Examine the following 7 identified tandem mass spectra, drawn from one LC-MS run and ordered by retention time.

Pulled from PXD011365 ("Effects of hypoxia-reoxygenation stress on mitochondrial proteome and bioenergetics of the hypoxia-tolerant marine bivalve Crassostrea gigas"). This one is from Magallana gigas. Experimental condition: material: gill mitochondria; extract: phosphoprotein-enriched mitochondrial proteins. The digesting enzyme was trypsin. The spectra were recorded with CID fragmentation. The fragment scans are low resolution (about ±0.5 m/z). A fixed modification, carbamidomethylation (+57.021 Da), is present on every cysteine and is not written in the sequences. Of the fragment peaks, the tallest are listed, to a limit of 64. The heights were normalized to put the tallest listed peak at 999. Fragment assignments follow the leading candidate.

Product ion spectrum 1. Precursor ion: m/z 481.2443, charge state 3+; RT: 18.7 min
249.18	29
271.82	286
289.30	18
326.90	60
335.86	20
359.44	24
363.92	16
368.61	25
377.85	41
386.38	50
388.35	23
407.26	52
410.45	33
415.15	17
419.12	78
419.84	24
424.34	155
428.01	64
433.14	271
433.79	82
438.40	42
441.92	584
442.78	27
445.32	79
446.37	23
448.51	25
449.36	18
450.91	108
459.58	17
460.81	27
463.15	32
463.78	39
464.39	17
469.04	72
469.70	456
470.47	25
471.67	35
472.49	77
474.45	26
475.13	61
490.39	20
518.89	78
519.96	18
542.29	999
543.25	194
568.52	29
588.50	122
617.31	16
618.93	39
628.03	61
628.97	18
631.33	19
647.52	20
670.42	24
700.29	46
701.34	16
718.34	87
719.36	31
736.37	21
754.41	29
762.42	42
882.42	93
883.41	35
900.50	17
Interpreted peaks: [(249.18, "b2-H2O"), (271.82, "y5 2+"), (388.35, "y3"), (441.92, "b7-H2O 2+"), (445.32, "y4"), (446.37, "y4 iso1"), (450.91, "b7 2+ or y8-H2O 2+"), (542.29, "y5"), (543.25, "y5 iso1"), (588.50, "y10 2+"), (670.42, "y6"), (882.42, "b7-H2O")]
Suggested sequence: EHKETFQPGVNR - near certain, 99%

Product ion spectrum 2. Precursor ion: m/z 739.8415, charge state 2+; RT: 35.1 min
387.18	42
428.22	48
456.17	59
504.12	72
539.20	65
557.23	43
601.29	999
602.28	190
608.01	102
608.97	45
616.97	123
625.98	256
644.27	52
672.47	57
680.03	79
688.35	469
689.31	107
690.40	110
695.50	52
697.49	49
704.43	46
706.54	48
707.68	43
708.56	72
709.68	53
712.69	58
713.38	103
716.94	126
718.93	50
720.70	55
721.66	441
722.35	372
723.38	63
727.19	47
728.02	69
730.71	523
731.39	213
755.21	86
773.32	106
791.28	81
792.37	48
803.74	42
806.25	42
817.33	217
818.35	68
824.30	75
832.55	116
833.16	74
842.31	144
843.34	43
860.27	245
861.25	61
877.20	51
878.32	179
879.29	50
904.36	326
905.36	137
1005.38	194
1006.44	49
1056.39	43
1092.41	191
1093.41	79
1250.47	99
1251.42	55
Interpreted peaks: [(387.18, "b4"), (456.17, "b5-H2O"), (504.12, "y4"), (557.23, "b6-H2O"), (601.29, "y5"), (602.28, "y5 iso1"), (616.97, "y12-H2O 2+"), (625.98, "y12 2+"), (644.27, "b7-H2O"), (688.35, "y6"), (689.31, "y6 iso1"), (690.40, "y13 2+"), (730.71, "prec-H2O 2+"), (773.32, "b8-H2O"), (791.28, "b8"), (792.37, "b8 iso1"), (817.33, "y7"), (818.35, "y7 iso1"), (860.27, "b9-H2O"), (861.25, "b9-H2O iso1"), (878.32, "b9"), (879.29, "b9 iso1"), (904.36, "y8"), (905.36, "y8 iso1"), (1005.38, "y9"), (1006.44, "y9 iso1"), (1092.41, "y10"), (1093.41, "y10 iso1"), (1250.47, "y12"), (1251.42, "y12 iso1")]
Suggested sequence: VEGTSTSESPPTMR - near certain, 99%

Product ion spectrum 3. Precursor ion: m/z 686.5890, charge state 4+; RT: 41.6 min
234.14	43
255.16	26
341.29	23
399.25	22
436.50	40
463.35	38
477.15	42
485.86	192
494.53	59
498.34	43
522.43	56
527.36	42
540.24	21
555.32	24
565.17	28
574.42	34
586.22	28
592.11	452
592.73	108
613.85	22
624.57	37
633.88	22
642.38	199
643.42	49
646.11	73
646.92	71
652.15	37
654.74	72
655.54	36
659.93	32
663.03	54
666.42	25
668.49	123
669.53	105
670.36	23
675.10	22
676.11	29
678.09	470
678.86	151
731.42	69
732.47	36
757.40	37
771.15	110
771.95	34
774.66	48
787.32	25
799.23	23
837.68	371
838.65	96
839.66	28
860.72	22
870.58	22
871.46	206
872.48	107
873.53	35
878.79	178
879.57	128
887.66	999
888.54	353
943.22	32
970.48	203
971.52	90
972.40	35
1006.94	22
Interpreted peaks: [(234.14, "y2"), (341.29, "b3"), (485.86, "b9 2+"), (527.36, "b5"), (592.11, "y16 3+"), (642.38, "b6"), (643.42, "b6 iso1"), (731.42, "y7"), (732.47, "y7 iso1"), (837.68, "b23 3+"), (871.46, "b8"), (872.48, "b8 iso1"), (878.79, "b16 2+ or y16-H2O 2+"), (887.66, "y16 2+"), (970.48, "b9"), (971.52, "b9 iso1")]
Suggested sequence: RAISVDDNVPETESKDQKPVADDSK - near certain, 99%

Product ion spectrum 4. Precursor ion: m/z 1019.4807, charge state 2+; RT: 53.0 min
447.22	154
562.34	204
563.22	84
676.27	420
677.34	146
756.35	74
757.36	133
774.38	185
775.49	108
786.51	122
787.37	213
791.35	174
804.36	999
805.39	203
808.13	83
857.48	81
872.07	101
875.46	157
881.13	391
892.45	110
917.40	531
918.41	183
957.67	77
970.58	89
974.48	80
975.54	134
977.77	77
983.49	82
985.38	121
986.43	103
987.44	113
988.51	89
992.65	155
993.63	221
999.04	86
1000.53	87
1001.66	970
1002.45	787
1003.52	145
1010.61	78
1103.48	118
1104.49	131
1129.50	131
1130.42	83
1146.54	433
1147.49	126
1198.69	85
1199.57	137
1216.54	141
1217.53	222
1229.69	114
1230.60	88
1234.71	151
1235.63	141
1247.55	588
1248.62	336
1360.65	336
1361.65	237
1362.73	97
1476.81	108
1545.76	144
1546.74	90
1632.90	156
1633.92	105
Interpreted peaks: [(447.22, "y4"), (562.34, "y5"), (563.22, "y5 iso1"), (676.27, "y6"), (677.34, "y6 iso1"), (774.38, "b7-NH3"), (775.49, "b7-NH3 iso1"), (787.37, "y7-NH3"), (791.35, "b7"), (804.36, "y7"), (805.39, "y7 iso1"), (875.46, "b8-NH3"), (881.13, "y16 2+"), (892.45, "b8"), (917.40, "y8"), (918.41, "y8 iso1"), (1010.61, "prec-H2O 2+"), (1103.48, "b10-H2O"), (1104.49, "b10-NH3"), (1129.50, "y10-NH3"), (1130.42, "y10-NH3 iso1"), (1146.54, "y10"), (1147.49, "y10 iso1"), (1216.54, "b11-H2O"), (1217.53, "b11-NH3"), (1234.71, "b11"), (1235.63, "b11 iso1"), (1247.55, "y11"), (1248.62, "y11 iso1"), (1360.65, "y12"), (1361.65, "y12 iso1"), (1476.81, "b13"), (1545.76, "y14"), (1546.74, "y14 iso1"), (1632.90, "y15"), (1633.92, "y15 iso1")]
Suggested sequence: YNQSGQLTQTIQNDNTGR - near certain, 99%

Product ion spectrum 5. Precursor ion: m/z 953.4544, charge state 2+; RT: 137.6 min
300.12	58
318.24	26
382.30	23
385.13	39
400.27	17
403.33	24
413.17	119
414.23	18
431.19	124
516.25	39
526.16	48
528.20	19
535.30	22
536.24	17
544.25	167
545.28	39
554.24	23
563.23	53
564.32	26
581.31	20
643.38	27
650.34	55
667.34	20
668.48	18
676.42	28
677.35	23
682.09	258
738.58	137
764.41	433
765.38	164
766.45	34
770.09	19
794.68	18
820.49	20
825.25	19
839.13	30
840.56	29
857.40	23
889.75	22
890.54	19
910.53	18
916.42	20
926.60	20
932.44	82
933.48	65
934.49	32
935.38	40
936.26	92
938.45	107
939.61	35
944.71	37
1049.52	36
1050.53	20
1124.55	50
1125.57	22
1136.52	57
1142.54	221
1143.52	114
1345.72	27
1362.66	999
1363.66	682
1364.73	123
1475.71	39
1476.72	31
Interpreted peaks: [(300.12, "b3-H2O"), (318.24, "b3"), (403.33, "a4"), (413.17, "b4-H2O"), (414.23, "b4-H2O iso1"), (431.19, "b4"), (516.25, "a5"), (526.16, "b5-H2O"), (535.30, "y5-H2O"), (544.25, "b5"), (545.28, "b5 iso1"), (650.34, "y6-NH3"), (667.34, "y6"), (682.09, "y12 2+"), (738.58, "y13 2+"), (764.41, "y7"), (765.38, "y7 iso1"), (857.40, "b8"), (932.44, "y8-H2O"), (938.45, "b9-H2O"), (939.61, "b9-H2O iso1"), (1049.52, "y9"), (1050.53, "y9 iso1"), (1124.55, "b10-H2O"), (1125.57, "b10-H2O iso1"), (1136.52, "y10"), (1142.54, "b10"), (1143.52, "b10 iso1"), (1345.72, "y12-NH3"), (1362.66, "y12"), (1363.66, "y12 iso1"), (1475.71, "y13"), (1476.72, "y13 iso1")]
Suggested sequence: DDSIIPESVWPNSGFSR - very likely, 90%

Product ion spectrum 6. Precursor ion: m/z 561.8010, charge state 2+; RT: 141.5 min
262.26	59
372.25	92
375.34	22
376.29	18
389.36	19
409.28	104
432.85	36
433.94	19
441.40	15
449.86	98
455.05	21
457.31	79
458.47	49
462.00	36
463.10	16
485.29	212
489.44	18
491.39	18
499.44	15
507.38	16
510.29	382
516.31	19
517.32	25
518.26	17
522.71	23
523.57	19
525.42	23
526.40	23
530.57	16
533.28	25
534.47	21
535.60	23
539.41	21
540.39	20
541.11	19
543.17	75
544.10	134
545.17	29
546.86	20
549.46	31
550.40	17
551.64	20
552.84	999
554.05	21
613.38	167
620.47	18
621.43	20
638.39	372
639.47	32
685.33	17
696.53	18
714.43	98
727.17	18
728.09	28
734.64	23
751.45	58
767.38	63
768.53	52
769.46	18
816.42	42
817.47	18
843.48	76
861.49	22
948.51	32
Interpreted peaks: [(262.26, "y2"), (372.25, "b3"), (409.28, "y3"), (449.86, "y7 2+"), (457.31, "a4"), (485.29, "b4"), (510.29, "y4"), (552.84, "prec-H2O 2+"), (613.38, "b5"), (621.43, "y5-NH3"), (638.39, "y5"), (639.47, "y5 iso1"), (714.43, "b6"), (751.45, "y6"), (843.48, "b7-H2O"), (861.49, "b7"), (948.51, "b8")]
Suggested sequence: (pyro)-QLFLQTFSR - near certain, 99%

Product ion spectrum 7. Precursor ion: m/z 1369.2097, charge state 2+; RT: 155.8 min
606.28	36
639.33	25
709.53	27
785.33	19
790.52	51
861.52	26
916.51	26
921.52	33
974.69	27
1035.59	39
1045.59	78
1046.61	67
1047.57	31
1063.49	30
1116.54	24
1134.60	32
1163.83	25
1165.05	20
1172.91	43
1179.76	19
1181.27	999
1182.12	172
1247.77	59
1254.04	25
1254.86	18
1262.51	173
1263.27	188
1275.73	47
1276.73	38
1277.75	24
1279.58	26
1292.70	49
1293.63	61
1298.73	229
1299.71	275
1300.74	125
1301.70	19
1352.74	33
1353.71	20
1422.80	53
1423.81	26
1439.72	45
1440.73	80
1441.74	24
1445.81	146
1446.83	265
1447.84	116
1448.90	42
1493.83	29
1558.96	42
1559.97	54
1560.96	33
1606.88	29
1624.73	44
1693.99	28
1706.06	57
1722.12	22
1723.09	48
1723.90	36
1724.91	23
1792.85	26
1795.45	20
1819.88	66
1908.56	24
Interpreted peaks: [(606.28, "y5"), (790.52, "y7"), (861.52, "y8"), (974.69, "y9"), (1045.59, "y10"), (1262.51, "y24 2+"), (1275.73, "b12-NH3"), (1276.73, "b12-NH3 iso1"), (1292.70, "b12"), (1298.73, "y13"), (1422.80, "b13-NH3"), (1423.81, "b13-NH3 iso1"), (1439.72, "b13"), (1445.81, "y14"), (1558.96, "y15")]
Suggested sequence: TLYPGQGNNAYIFPGVALAAITCGIR - very likely, 90%